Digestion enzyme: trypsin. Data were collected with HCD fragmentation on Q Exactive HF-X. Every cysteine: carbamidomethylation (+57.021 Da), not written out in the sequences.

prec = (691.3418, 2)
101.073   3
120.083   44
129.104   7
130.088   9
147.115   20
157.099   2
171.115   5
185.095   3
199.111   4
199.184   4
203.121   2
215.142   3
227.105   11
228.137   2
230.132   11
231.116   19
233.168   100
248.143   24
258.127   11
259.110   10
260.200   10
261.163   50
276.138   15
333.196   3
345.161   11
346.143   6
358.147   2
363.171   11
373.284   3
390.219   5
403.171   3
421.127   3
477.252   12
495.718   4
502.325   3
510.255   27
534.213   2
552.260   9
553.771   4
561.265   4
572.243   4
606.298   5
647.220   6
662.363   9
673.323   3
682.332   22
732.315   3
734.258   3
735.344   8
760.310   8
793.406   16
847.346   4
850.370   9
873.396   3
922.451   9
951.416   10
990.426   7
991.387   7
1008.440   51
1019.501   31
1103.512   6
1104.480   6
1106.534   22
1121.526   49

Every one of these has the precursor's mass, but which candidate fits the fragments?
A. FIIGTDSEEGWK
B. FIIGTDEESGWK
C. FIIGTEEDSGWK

B (FIIGTDEESGWK). A count of matched b and y ions gives 10 for A, 12 for B and 10 for C.

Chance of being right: 0.99
Fragment ions:
immonium F	120.083
y1-H2O	129.104
y1-NH3	130.088
y1	147.115
internal IG	171.115
a2	233.168
b2	261.163
y2	333.196
y3	390.219
y4	477.252
y9-H2O^2+	495.718
y10-H2O^2+	552.260
y10^2+	561.265
y5	606.298
y6	735.344
y7	850.370
y8	951.416
y9-H2O	990.426
y9	1008.440
y10-H2O	1103.512
y10	1121.526
Probable second peptide in the scan: QFSPEMCEIIK (2+, m/z 691.33): y2 260.200, b2 276.138, b3 363.171, y3 373.284, y5 662.363, y6 793.406, y7 922.451, y8 1019.501, y9 1106.534